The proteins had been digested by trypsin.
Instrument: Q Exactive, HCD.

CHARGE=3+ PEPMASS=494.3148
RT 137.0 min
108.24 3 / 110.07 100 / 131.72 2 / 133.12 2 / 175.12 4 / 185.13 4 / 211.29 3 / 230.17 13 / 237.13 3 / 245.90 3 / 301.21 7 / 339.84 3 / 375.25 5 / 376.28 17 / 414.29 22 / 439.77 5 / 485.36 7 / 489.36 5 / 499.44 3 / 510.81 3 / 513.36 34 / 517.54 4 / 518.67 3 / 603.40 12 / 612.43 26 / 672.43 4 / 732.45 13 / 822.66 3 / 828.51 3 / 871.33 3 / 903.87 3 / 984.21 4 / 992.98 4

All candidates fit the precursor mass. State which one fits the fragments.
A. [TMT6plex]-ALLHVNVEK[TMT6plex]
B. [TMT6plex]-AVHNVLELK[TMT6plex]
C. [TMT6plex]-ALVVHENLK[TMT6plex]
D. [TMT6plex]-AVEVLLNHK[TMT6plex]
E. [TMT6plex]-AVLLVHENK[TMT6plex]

Candidate C.

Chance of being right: 0.99
Fragment assignments:
immonium H 110.07
tag ion 230.17
int(VH) 237.13
b(1)+ 301.21
b(5)++ 375.25
y(1)+ 376.28
b(2)+ 414.29
b(6)++ 439.77
a(3)+ 485.36
y(2)+ 489.36
b(3)+ 513.36
y(3)+ 603.40
b(4)+ 612.43
y(4)+ 732.45